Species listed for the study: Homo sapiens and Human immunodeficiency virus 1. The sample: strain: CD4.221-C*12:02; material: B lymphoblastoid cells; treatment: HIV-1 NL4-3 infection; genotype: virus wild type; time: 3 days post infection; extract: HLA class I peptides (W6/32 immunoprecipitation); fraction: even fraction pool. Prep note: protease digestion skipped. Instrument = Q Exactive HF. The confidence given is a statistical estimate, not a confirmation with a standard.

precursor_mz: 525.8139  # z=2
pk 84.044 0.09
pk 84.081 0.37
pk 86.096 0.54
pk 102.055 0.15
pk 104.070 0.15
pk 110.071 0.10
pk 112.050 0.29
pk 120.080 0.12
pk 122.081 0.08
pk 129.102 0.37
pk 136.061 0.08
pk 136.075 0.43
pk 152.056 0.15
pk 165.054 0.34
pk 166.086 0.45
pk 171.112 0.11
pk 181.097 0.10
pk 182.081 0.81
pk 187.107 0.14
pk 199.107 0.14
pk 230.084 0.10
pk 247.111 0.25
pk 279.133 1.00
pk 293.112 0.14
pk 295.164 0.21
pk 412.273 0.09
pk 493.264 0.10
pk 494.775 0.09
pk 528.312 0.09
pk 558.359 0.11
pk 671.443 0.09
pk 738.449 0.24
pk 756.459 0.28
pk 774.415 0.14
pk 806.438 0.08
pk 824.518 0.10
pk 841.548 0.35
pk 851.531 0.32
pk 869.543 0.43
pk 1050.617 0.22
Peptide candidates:
#1 KSKLTPTLY (prob. 90%)
Formula: C49H83N11O14
Matched intensity: 48%
Protein match: Serine/threonine-protein kinase/endoribonuclease IRE1 (ERN1, O75460)
Observed mass: 1049.613 Da
Identified fragments:
- imm. K-NH3, 84.08
- imm. L/I, 86.10
- imm. Y, 136.08
- y1, 182.08
- b2-NH3, 199.11
- y2, 295.16
- y4, 493.26
- b5, 558.36
- b7-H2O, 738.45
- b7, 756.46
- a8, 841.55
- b8-H2O, 851.53
- b8, 869.54
- prec, 1050.62